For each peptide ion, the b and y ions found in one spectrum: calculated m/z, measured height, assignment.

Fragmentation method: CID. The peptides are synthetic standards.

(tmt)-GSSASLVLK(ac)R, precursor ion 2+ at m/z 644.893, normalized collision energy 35
[
287.19: 10 [b1]
345.22: 6 [y2]
374.22: 11 [b2]
458.31: 13 [y3]
461.26: 16 [b3]
501.80: 1 [y9^2]
532.29: 17 [b4]
557.38: 13 [y4]
619.32: 31 [b5]
670.46: 10 [y5]
732.41: 69 [b6]
757.49: 20 [y6]
828.53: 16 [y7]
831.48: 100 [b7]
915.56: 20 [y8]
944.56: 60 [b8]
1002.59: 15 [y9]
1114.67: 35 [b9]
]

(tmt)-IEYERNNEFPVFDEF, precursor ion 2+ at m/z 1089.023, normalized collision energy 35
[
343.25: 10 [b1]
410.16: 1 [y3]
472.30: 23 [b2]
557.22: 6 [y4]
574.80: 9 [b7^2]
635.36: 10 [b3]
639.32: 17 [b8^2]
656.29: 2 [y5]
707.33: 3 [y11^2]
712.85: 57 [b9^2]
753.35: 46 [y6]
761.38: 57 [b10^2]
764.40: 22 [b4]
810.91: 100 [b11^2]
853.38: 6 [y13^2]
884.45: 66 [b12^2]
900.41: 23 [y7]
917.90: 4 [y14^2]
920.50: 9 [b5]
1029.46: 6 [y8]
1034.55: 12 [b6]
1143.50: 1 [y9]
1148.59: 11 [b7]
1277.63: 44 [b8]
1413.64: 12 [y11]
1424.70: 60 [b9]
1542.69: 6 [y12]
1620.82: 7 [b11]
1705.75: 4 [y13]
1834.79: 3 [y14]
]

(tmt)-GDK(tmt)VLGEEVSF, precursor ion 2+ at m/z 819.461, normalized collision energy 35
[
402.22: 13 [b2]
486.32: 10 [b5^2]
514.83: 5 [b6^2]
579.35: 27 [b7^2]
643.87: 100 [b8^2]
693.41: 59 [b9^2]
736.92: 33 [b10^2]
759.48: 2 [b3]
858.54: 5 [b4]
971.63: 5 [b5]
1028.65: 1 [b6]
1157.69: 3 [b7]
1236.70: 13 [y9]
1286.74: 3 [b8]
1385.80: 1 [b9]
]

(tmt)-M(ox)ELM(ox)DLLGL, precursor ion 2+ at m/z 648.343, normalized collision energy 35
[
302.21: 22 [y3]
415.29: 6 [y4]
506.25: 6 [b2]
530.32: 6 [y5]
619.33: 39 [b3]
766.37: 11 [b4]
881.39: 44 [b5]
994.48: 100 [b6]
1107.56: 17 [b7]
1164.58: 11 [b8]
]

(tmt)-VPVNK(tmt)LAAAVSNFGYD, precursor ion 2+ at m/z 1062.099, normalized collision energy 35
[
329.24: 14 [b1]
525.36: 2 [b3]
615.24: 3 [y5]
626.41: 17 [b8^2]
639.40: 4 [b4]
661.93: 39 [b9^2]
702.27: 5 [y6]
711.47: 53 [b10^2]
742.90: 3 [y12^2]
754.98: 19 [b11^2]
799.92: 3 [y13^2]
801.34: 2 [y7]
812.00: 50 [b12^2]
849.46: 2 [y14^2]
872.38: 10 [y8]
885.54: 36 [b13^2]
897.98: 5 [y15^2]
914.05: 47 [b14^2]
943.42: 9 [y9]
995.58: 100 [b15^2]
996.66: 21 [b5]
1014.45: 14 [y10]
1109.74: 14 [b6]
1127.54: 1 [y11]
1180.78: 37 [b7]
1251.82: 19 [b8]
1322.86: 15 [b9]
1421.92: 20 [b10]
1484.79: 1 [y12]
1508.96: 3 [b11]
1598.84: 4 [y13]
1623.00: 3 [b12]
1794.96: 28 [y15]
]

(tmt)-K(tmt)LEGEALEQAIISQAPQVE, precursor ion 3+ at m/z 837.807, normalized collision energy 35
[
472.24: 15 [y4]
543.28: 8 [y5]
543.83: 2 [b6^2]
587.43: 1 [b1]
600.37: 3 [b7^2]
664.89: 4 [b8^2]
671.34: 3 [y6]
700.51: 1 [b2]
728.92: 4 [b9^2]
758.37: 13 [y7]
764.44: 13 [b10^2]
820.98: 10 [b11^2]
829.55: 1 [b3]
871.45: 5 [y8]
877.53: 43 [b12^2]
921.04: 7 [b13^2]
985.07: 26 [b14^2]
1020.59: 100 [b15^2]
1133.15: 5 [b17^2]
1182.68: 2 [b18^2]
]

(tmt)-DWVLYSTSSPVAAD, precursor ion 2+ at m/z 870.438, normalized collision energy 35
[
276.12: 6 [y3]
345.20: 9 [b1]
472.24: 43 [y5]
531.28: 6 [b2]
559.27: 20 [y6]
630.34: 34 [b3]
646.30: 20 [y7]
743.43: 46 [b4]
747.35: 40 [y8]
834.38: 74 [y9]
906.49: 100 [b5]
993.52: 34 [b6]
997.45: 26 [y10]
1094.57: 26 [b7]
1110.53: 14 [y11]
1181.60: 37 [b8]
1209.60: 3 [y12]
1268.64: 89 [b9]
1365.69: 6 [b10]
1395.68: 6 [y13]
1464.76: 17 [b11]
]

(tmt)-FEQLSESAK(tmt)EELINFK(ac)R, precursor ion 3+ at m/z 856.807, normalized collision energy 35
[
345.22: 3 [y2]
377.24: 14 [b1]
416.76: 1 [y6^2]
492.29: 10 [y3]
506.28: 31 [b2]
606.34: 22 [y4]
634.34: 40 [b3]
719.42: 30 [y5]
724.43: 51 [y9^2]
739.92: 13 [b9^2]
747.42: 27 [b4]
759.95: 23 [y10^2]
803.46: 67 [y11^2]
804.44: 100 [b10^2]
832.50: 33 [y6]
834.46: 23 [b5]
867.98: 4 [y12^2]
868.96: 76 [b11^2]
911.50: 33 [y13^2]
925.50: 71 [b12^2]
961.55: 25 [y7]
963.50: 37 [b6]
968.04: 23 [y14^2]
982.04: 54 [b13^2]
1032.07: 33 [y15^2]
1039.06: 59 [b14^2]
1050.53: 11 [b7]
1090.59: 19 [y8]
1096.59: 36 [y16^2]
1112.60: 20 [b15^2]
1121.57: 61 [b8]
1197.65: 73 [b16^2]
1447.85: 7 [y9]
1518.88: 4 [y10]
1607.87: 3 [b10]
]

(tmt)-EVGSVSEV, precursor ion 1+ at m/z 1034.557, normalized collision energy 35
[
359.21: 57 [b1]
458.28: 51 [b2]
515.30: 39 [b3]
602.33: 100 [b4]
676.35: 5 [y7]
701.40: 96 [b5]
788.44: 42 [b6]
917.48: 46 [b7]
]

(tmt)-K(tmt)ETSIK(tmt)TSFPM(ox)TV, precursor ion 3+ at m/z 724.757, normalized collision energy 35
[
358.74: 4 [b2^2]
463.22: 13 [y4]
610.29: 4 [y5]
687.95: 11 [b6^2]
697.32: 26 [y6]
738.47: 8 [b7^2]
781.99: 13 [b8^2]
855.52: 100 [b9^2]
977.57: 9 [b11^2]
]

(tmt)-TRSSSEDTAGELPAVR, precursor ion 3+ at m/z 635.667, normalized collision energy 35
[
374.71: 1 [b5^2]
439.23: 10 [b6^2]
442.28: 14 [y4]
487.32: 4 [b2]
496.75: 100 [b7^2]
547.27: 12 [b8^2]
555.36: 18 [y5]
574.35: 1 [b3]
579.29: 1 [y11^2]
582.79: 21 [b9^2]
611.30: 10 [b10^2]
622.81: 23 [y12^2]
666.33: 3 [y13^2]
675.82: 24 [b11^2]
684.40: 5 [y6]
732.36: 26 [b12^2]
741.43: 19 [y7]
780.89: 3 [b13^2]
787.89: 2 [y15^2]
812.46: 8 [y8]
816.41: 13 [b14^2]
865.94: 5 [b15^2]
877.46: 2 [b6]
913.51: 30 [y9]
992.48: 2 [b7]
1028.54: 3 [y10]
1350.63: 1 [b11]
]

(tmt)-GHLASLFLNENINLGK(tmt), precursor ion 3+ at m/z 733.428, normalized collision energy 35
[
348.21: 4 [b5^2]
376.28: 17 [y1]
404.75: 4 [b6^2]
433.30: 61 [y2]
478.28: 13 [b7^2]
534.82: 7 [b8^2]
546.38: 26 [y3]
565.82: 4 [y8^2]
591.85: 15 [b9^2]
608.37: 2 [b4]
622.36: 7 [y9^2]
656.37: 37 [b10^2]
660.42: 57 [y4]
695.40: 7 [b5]
713.39: 41 [b11^2]
752.44: 2 [y11^2]
769.93: 85 [b12^2]
773.51: 13 [y5]
808.49: 7 [b6]
826.95: 41 [b13^2]
883.49: 100 [b14^2]
887.55: 13 [y6]
912.00: 20 [b15^2]
955.56: 7 [b7]
956.55: 4 [y15^2]
1016.59: 4 [y7]
1068.64: 7 [b8]
1130.64: 4 [y8]
1311.73: 4 [b10]
]

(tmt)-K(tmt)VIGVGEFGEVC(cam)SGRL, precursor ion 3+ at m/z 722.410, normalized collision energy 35
[
294.22: 13 [b1^2]
343.75: 20 [b2^2]
345.22: 2 [y3]
400.29: 37 [b3^2]
428.80: 46 [b4^2]
432.26: 6 [y4]
439.21: 1 [y8^2]
478.34: 23 [b5^2]
506.85: 27 [b6^2]
571.37: 100 [b7^2]
587.43: 9 [b1]
592.29: 22 [y5]
605.78: 1 [y11^2]
644.91: 46 [b8^2]
655.31: 3 [y12^2]
673.42: 31 [b9^2]
686.50: 13 [b2]
691.36: 35 [y6]
737.94: 61 [b10^2]
740.37: 1 [y14^2]
787.47: 30 [b11^2]
799.58: 8 [b3]
820.40: 8 [y7]
856.60: 6 [b4]
867.49: 9 [b12^2]
877.42: 37 [y8]
911.00: 4 [b13^2]
939.51: 5 [b14^2]
955.67: 6 [b5]
1012.69: 3 [b6]
1017.56: 1 [b15^2]
1024.49: 28 [y9]
1141.73: 6 [b7]
1153.53: 6 [y10]
1210.55: 20 [y11]
1288.80: 2 [b8]
1309.62: 4 [y12]
1366.64: 13 [y13]
1479.73: 2 [y14]
1578.79: 3 [y15]
]

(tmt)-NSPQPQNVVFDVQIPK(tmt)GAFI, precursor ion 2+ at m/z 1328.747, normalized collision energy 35
[
431.25: 4 [b2]
656.36: 17 [b4]
764.49: 2 [y5]
861.54: 100 [y6]
881.47: 4 [b6]
974.62: 11 [y7]
995.51: 9 [b7]
1001.07: 1 [y16^2]
1094.58: 17 [b8]
1102.68: 10 [y8]
1113.63: 1 [y18^2]
1125.64: 11 [b16^2]
1154.15: 5 [b17^2]
1157.14: 3 [y19^2]
1189.67: 13 [b18^2]
1193.65: 18 [b9]
1201.75: 28 [y9]
1263.20: 17 [b19^2]
1316.78: 3 [y10]
1340.72: 3 [b10]
1455.74: 31 [b11]
1463.85: 14 [y11]
1554.81: 10 [b12]
1562.91: 9 [y12]
1661.98: 3 [y13]
1682.87: 20 [b13]
1776.03: 3 [y14]
1795.95: 40 [b14]
]